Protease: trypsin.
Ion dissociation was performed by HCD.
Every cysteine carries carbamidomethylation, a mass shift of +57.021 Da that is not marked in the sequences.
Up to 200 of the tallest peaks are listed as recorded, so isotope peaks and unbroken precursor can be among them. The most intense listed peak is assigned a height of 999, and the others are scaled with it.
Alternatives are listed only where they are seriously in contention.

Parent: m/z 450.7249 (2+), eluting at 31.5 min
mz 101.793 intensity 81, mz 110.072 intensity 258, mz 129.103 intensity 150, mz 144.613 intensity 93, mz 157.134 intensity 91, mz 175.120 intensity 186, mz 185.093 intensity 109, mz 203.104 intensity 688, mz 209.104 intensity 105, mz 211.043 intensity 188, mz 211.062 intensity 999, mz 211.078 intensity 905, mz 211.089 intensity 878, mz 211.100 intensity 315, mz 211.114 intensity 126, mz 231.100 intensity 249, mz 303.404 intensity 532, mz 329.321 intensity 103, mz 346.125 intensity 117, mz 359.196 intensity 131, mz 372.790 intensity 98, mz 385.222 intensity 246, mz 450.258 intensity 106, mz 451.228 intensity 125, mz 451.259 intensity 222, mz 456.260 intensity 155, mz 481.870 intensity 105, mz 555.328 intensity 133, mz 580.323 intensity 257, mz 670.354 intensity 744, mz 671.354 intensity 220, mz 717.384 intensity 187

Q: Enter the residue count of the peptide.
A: The peptide has 8 residues.

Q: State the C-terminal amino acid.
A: That is lysine (K).

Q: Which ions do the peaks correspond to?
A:
- 385.222: y3+
- 456.260: y4+
- 555.328: y5+
- 670.354: y6+
- 231.100: b2+
- 346.125: b3+
- 129.103: y1-H2O+
- 203.104: a2+
- 110.072: imm H
- 671.354: y6+ iso1

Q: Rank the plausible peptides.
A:
1. TEDVAHTK	confident

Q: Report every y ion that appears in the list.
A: y3, y4, y5 and y6.

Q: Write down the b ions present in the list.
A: b2 and b3.